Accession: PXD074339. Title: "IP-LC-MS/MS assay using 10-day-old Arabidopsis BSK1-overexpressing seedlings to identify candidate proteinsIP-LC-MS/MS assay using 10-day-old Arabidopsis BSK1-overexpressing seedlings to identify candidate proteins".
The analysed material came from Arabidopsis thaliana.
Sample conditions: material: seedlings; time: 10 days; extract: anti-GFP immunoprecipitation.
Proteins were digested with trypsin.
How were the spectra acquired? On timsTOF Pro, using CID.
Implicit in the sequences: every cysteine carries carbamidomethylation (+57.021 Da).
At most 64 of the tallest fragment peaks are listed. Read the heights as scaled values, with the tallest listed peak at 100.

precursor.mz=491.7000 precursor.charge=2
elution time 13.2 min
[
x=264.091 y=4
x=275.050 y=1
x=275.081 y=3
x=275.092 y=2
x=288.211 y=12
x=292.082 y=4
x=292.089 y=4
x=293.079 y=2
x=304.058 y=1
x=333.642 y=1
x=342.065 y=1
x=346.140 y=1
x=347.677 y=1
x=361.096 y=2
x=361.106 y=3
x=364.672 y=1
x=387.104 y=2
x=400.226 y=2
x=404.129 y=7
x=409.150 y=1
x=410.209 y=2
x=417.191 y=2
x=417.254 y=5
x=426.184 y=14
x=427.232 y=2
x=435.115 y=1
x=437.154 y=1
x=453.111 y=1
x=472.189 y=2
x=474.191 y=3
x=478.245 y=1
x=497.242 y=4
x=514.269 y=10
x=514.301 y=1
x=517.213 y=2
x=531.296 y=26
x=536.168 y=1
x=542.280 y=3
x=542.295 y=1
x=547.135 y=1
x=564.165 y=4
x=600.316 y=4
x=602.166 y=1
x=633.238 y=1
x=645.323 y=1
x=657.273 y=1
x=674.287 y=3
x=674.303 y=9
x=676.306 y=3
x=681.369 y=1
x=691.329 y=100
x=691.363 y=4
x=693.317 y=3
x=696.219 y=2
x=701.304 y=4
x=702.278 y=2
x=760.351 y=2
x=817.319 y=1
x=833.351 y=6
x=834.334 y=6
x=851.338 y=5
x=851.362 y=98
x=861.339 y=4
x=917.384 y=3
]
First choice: MCCNELR, probability 98%
Formula: C36H63N13O13S3
Monoisotopic mass: 981.3830 Da
Precursor error: +2.4 ppm
From protein: 2S seed storage protein 5 (SESA5, Q9FH31)
Protein's organism: Arabidopsis thaliana
Neutral mass: 981.385 Da
Peaks accounted for:
- y2, 288.211
- b2, 292.082
- y3-NH3, 400.226
- internal CNE, 404.129
- y3, 417.254
- y6²⁺, 426.184
- internal CCN, 435.115
- y4-NH3, 514.269
- internal CNEL, 517.213
- y4, 531.296
- internal CCNE, 564.165
- y5-NH3, 674.303
- y5, 691.329
- y6-H2O, 833.351
- y6-NH3, 834.334
- y6, 851.362